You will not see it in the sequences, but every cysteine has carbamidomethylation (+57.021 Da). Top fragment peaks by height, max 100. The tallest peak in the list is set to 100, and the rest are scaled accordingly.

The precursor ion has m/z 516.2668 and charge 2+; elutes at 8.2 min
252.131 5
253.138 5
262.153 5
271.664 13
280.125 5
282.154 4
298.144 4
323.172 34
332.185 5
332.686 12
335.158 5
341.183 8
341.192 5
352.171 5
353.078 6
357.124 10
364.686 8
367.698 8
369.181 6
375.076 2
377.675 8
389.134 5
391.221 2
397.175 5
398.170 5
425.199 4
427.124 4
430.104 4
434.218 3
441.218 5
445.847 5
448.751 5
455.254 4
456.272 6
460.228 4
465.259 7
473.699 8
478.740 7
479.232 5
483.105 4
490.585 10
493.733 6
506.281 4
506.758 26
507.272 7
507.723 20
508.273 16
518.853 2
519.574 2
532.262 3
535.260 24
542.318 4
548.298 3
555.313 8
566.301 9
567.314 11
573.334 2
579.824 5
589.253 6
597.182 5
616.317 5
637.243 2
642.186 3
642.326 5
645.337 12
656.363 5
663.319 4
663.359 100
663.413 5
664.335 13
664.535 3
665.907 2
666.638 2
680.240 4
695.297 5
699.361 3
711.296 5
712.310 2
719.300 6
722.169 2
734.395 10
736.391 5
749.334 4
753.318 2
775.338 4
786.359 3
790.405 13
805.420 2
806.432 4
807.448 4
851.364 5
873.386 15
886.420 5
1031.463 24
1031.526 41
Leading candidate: EPAAPPQHGK - 0.98
Elemental formula: C45H70N14O14
Monoisotopic mass: 1030.5196 Da
Mass error: -0.5 ppm
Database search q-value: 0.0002
Residues whose order the peaks leave open: E1-P2, P6-Q7, H8-K10
Explained peaks: 341.192 y3 | 566.301 y5 | 663.359 y6 | 332.185 y6^2+ | 734.395 y7 | 367.698 y7^2+ | 805.420 y8 | 298.144 b3 | 369.181 b4 | 280.125 b3-H2O | 341.183 a4 | 507.272 p-H2O^2+ | 1031.526 p | 323.172 int(PPQ) | 460.228 int(PPQH)

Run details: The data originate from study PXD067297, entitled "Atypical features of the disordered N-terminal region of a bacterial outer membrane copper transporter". Species: Caulobacter vibrioides NA1000. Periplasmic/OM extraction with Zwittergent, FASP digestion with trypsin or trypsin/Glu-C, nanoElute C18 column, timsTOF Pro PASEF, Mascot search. The sample: strain: NA1000; medium: PYE. Enzyme: trypsin. Instrument = timsTOF Pro.